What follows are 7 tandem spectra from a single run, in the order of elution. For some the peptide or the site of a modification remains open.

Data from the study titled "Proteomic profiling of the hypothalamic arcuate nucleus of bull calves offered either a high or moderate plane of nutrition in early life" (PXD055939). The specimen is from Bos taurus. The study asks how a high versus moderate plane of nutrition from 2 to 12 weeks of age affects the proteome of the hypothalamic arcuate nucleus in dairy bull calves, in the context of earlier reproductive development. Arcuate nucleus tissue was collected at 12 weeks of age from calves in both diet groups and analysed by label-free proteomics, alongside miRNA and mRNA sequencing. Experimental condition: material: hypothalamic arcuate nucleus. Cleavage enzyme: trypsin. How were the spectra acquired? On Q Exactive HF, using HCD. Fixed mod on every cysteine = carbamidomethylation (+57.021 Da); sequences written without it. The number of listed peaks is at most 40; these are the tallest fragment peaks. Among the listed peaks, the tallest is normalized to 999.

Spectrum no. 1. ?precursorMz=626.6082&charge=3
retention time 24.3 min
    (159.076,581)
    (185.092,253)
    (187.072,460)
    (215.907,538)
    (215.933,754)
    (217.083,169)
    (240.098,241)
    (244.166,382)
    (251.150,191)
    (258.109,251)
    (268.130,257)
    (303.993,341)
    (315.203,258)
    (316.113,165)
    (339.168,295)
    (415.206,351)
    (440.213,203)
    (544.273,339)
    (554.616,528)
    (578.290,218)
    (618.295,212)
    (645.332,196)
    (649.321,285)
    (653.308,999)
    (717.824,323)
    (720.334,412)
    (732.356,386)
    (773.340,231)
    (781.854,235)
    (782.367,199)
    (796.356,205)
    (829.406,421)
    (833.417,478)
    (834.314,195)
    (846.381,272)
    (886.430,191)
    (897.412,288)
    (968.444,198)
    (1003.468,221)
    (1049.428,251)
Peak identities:
* 159.08 = a2
* 185.09 = int PS
* 187.07 = b2
* 240.10 = int EQ-H2O
* 244.17 = y2
* 258.11 = int EQ
* 315.20 = y3
* 316.11 = b3
* 415.21 = y9++
* 544.27 = y6
* 645.33 = y7
* 717.82 = y16++
* 732.36 = y8
* 773.34 = y17-NH3++
* 781.85 = y17++
* 829.41 = y9
* 834.31 = b8
* 846.38 = y18++
* 886.43 = y10
* 1049.43 = b11
Peptide candidates: {"DAEQEPAAASGPSTGGDAPK with a sodium ion in place of a proton (+21.982 Da) (unlocalised)": "90%"}

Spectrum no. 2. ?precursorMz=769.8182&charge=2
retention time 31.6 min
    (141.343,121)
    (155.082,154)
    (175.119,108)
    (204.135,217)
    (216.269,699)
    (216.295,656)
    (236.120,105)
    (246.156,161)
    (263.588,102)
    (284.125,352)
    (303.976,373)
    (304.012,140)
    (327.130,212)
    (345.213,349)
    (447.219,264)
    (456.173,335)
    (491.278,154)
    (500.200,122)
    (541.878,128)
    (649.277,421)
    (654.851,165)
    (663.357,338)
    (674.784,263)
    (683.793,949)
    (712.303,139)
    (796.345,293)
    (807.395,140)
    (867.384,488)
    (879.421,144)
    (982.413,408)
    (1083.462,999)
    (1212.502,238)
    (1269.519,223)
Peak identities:
* 155.08 = int GP
* 204.14 = y2
* 284.13 = int PGE
* 327.13 = b4
* 447.22 = y4
* 456.17 = b5
* 500.20 = int PGETD
* 649.28 = y6
* 674.78 = y13-H2O++
* 683.79 = y13++
* 712.30 = y14++
* 796.35 = y7
* 867.38 = y8
* 982.41 = y9
* 1083.46 = y10
* 1212.50 = y11
* 1269.52 = y12
Peptide candidates: {"DGPGETDAFSN[Deamidated]NEGK": "95%"}
Modifications: deamidation on N11
Chemical formula: C62H91N17O29
Calculated monoisotopic mass: 1537.6169 Da

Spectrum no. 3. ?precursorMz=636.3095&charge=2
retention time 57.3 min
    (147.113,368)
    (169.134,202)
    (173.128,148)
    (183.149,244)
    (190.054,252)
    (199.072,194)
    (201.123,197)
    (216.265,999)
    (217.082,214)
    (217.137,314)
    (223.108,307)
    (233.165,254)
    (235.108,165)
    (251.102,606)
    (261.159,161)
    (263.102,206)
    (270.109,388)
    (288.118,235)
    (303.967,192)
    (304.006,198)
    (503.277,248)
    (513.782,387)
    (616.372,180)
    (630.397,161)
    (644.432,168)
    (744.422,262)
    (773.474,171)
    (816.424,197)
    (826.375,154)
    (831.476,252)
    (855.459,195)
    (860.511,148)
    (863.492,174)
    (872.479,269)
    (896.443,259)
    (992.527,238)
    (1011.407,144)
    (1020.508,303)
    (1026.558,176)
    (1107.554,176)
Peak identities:
* 223.11 = a2
* 251.10 = b2
* 630.40 = y6
* 744.42 = y7-NH3
* 1020.51 = y10
* 1107.55 = y11
Peptide candidates: {"YSGSDMAILASR isolated at M+1": "50%"}

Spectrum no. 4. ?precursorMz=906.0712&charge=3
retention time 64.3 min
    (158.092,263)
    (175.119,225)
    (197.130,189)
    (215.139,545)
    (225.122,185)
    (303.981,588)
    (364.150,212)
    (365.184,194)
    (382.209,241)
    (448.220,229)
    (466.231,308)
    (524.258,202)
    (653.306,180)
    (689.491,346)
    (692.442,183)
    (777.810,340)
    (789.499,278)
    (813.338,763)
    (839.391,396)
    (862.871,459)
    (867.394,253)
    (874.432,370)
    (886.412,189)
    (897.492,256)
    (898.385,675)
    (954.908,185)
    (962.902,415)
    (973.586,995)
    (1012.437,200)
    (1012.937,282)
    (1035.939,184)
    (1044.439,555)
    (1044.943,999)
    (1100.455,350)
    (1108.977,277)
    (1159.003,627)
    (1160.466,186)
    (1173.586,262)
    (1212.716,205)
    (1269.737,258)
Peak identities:
* 158.09 = y1-NH3
* 175.12 = y1
* 215.14 = a2
* 225.12 = b2-H2O
* 364.15 = int YEA
* 382.21 = b3-NH3
* 524.26 = y3
* 653.31 = y4
* 777.81 = y12++
* 813.34 = y13++
* 862.87 = y14++
* 867.39 = b15++
* 898.39 = y15++
* 962.90 = y16++
* 1012.44 = y17-CH4SO++
* 1012.94 = y17-CH4SO++ isotope
* 1035.94 = y17-NH3++
* 1044.44 = y17++
* 1044.94 = y17++ isotope
* 1159.00 = y19++
Peptide candidates: {"EIRTQYEAVASSNM[Oxidation]HEAEEWYR isolated at M+1": "75%", "EIRTQ[Deamidated]YEAVASSNM[Oxidation]HEAEEWYR": "15%"}
Deamidation and a 13C precursor both add about 1 Da.

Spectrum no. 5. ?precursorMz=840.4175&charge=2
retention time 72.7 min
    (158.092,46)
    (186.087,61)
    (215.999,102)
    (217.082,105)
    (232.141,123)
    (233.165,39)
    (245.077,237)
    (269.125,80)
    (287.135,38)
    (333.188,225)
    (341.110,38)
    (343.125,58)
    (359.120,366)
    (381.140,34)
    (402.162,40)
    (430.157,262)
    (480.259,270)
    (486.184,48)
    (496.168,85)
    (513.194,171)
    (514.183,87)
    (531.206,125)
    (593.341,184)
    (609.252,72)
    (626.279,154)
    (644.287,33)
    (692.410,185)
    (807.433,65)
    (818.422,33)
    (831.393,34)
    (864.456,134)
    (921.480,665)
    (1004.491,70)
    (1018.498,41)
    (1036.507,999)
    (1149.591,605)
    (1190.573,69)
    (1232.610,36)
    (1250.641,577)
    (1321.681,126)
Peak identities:
* 233.17 = a2
* 818.42 = y8
* 1004.49 = y10
* 1190.57 = y11
Peptide candidates: {"FITQWGEASLESSPK": "60%", "PEGPGGADRVSWAAGPR": "10%"}
More than one sequence is compatible with the scan.

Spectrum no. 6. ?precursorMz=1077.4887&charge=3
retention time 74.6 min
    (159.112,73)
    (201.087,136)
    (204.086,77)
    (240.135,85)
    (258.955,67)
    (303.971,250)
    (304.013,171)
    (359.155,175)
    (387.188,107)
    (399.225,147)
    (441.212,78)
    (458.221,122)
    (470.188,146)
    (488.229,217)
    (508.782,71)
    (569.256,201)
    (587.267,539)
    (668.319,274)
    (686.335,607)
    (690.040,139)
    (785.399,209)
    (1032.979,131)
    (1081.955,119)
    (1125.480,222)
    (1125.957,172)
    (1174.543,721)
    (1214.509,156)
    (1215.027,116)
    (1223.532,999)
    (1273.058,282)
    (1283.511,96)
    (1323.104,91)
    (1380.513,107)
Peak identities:
* 159.11 = a2
* 201.09 = int AE
* 240.14 = b3-H2O
* 359.16 = int TQE
* 387.19 = b4
* 399.23 = int AEVV
* 458.22 = b5
* 488.23 = y4
* 569.26 = b6-H2O
* 587.27 = b6
* 668.32 = b7-H2O
* 686.34 = b7
* 785.40 = b8
* 1032.98 = y18-H3PO4++
* 1081.96 = y18++
* 1125.48 = y19++
* 1174.54 = y21-H3PO4++
* 1214.51 = y21-H2O++
* 1215.03 = y21-NH3++
* 1223.53 = y21++
* 1273.06 = y22++
* 1323.10 = b25-H3PO4++
* 1380.51 = y11
Peptide candidates: {"VSAEAEVVPVSPEVTQEVVEEHCAS[Phospho]PEDK": "85%"}
Modifications: phosphorylation on S25
Chemical formula: C133H213N34O55PS
Calculated monoisotopic mass: 3229.4374 Da

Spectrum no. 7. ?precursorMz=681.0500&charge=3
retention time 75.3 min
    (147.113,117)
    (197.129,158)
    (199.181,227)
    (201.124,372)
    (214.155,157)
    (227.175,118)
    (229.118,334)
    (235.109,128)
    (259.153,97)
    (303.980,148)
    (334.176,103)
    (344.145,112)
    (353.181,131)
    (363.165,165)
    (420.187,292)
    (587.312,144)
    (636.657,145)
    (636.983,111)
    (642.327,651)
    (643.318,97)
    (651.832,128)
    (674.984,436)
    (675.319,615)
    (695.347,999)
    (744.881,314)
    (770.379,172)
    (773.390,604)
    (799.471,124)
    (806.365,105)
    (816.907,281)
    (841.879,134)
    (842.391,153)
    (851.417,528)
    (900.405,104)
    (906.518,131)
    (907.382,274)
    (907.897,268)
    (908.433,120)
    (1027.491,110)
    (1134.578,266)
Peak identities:
* 147.11 = y1
* 201.12 = a2
* 229.12 = b2
* 344.15 = b3
* 799.47 = y16++
* 906.52 = y18++
Peptide candidates: {"VEDVSAVEIVGGTTRIPAVK isolated at M+1": "55%"}